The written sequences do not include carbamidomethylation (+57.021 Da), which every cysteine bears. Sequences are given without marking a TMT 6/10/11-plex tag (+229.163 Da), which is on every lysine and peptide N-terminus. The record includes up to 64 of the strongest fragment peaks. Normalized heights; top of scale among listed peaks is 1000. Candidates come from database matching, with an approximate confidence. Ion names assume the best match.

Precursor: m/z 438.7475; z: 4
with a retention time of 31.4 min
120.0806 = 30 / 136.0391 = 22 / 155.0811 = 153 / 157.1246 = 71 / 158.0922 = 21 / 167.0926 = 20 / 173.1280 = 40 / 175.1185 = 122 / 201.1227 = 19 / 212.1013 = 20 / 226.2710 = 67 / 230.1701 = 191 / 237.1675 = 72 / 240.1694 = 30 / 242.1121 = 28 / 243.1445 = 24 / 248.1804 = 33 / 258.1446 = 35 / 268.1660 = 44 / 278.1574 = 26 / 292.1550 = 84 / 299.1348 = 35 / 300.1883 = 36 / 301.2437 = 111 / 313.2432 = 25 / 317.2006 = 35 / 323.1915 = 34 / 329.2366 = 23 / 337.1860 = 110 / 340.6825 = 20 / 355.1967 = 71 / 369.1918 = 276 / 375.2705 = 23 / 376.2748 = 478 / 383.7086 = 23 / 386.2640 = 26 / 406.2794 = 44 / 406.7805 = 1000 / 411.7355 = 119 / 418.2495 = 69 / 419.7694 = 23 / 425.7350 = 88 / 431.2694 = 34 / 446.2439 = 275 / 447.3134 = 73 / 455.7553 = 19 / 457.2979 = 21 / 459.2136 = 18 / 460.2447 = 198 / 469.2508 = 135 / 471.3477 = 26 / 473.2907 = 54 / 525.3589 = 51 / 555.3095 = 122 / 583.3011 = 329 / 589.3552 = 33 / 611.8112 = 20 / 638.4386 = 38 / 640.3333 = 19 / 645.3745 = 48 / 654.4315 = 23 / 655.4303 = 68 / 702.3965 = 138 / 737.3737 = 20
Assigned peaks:
ion	m/z
y1	376.2748
y2	447.3134
y4	645.3745
y4²⁺	323.1915
y5	702.3965
b1	317.2006
b2	446.2439
b3	583.3011
b3²⁺	292.1550
b4²⁺	340.6825
b5	737.3737
b5²⁺	369.1918
b6²⁺	425.7350
b7²⁺	469.2508
b10²⁺	611.8112
b7-H2O²⁺	460.2447
a2	418.2495
a3	555.3095
internal PG	155.0811
internal LS-CO	173.1280
internal LS	201.1227
internal GLS	258.1446
internal PGL	268.1660
internal PGLS	355.1967
tag ion	230.1701
Putative IDs:
- SEHPGLSIGDT[Dehydrated]AK (confidence 75%)
- SEHPGLSIGD[Dehydrated]TAK (confidence 10%)
Protein: High mobility group protein B2 (HMGB2, P26583)

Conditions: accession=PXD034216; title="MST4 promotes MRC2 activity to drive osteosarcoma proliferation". Biological source: Homo sapiens. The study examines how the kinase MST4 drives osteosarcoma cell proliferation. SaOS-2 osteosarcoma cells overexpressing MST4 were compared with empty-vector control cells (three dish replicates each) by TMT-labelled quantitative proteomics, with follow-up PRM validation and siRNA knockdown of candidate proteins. Recorded for this sample: strain: SaOS-2; material: osteosarcoma cells; tmt mix: MST4 overexpression and empty vector control, three replicates each. Protein digestion was performed with trypsin. The instrument was Orbitrap Fusion, and the fragmentation method was HCD.